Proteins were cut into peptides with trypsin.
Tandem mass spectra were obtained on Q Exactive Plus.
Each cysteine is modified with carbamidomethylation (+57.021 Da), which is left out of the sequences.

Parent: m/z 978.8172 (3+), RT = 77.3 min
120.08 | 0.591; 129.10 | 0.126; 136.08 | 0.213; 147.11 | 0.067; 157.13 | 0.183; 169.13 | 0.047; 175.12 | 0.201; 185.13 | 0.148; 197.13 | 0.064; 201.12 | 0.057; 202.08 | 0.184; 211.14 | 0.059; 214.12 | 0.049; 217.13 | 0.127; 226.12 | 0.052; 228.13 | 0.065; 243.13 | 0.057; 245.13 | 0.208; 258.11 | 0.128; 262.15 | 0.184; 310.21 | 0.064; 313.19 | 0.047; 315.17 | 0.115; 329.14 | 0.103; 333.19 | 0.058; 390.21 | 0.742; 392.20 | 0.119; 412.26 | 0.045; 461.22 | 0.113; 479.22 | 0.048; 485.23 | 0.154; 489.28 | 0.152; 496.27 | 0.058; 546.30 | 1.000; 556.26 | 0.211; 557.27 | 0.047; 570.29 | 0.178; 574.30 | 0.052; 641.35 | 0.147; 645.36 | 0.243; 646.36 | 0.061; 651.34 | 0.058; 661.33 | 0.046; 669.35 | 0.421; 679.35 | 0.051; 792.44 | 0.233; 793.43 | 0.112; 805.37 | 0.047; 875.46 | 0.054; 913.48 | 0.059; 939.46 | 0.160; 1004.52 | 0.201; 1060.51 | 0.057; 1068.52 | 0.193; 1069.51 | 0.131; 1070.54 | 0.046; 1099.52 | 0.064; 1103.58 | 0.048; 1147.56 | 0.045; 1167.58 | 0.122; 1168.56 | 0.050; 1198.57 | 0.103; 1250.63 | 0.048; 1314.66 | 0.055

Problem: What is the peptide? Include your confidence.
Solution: AIAGEAGVPFFSISGSEFVEM(ox)FVGVGASR
Confidence in the match: 0.99
Competing matches: none found

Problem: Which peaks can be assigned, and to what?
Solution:
m/z 175.12: y1
m/z 262.15: y2
m/z 333.19: y3
m/z 390.21: y4
m/z 489.28: y5
m/z 546.30: y6
m/z 645.36: y7
m/z 792.44: y8
m/z 939.46: y9
m/z 1068.52: y10
m/z 1167.58: y11
m/z 1314.66: y12
m/z 185.13: b2
m/z 313.19: b4
m/z 570.29: b7
m/z 669.35: b8
m/z 913.48: b10
m/z 1147.56: b12
m/z 245.13: y2-NH3
m/z 1004.52: y10-CH4SO
m/z 1103.58: y11-CH4SO
m/z 651.34: b8-H2O
m/z 157.13: a2
m/z 169.13: internal VP-CO
m/z 197.13: internal VP
m/z 201.12: internal SI
m/z 214.12: internal GVG
m/z 228.13: internal AGV
m/z 258.11: internal AGE
m/z 315.17: internal VGAS
m/z 329.14: internal AGEA
m/z 392.20: internal PFF
m/z 479.22: internal PFFS
m/z 120.08: imm F

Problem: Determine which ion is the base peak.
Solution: m/z: 546.30 | Ion: y6 | Description: the last 6 residues (GVGASR), charge 1+

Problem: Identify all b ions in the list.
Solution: b2, b4, b7, b8, b10 and b12.

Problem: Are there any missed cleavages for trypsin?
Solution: No.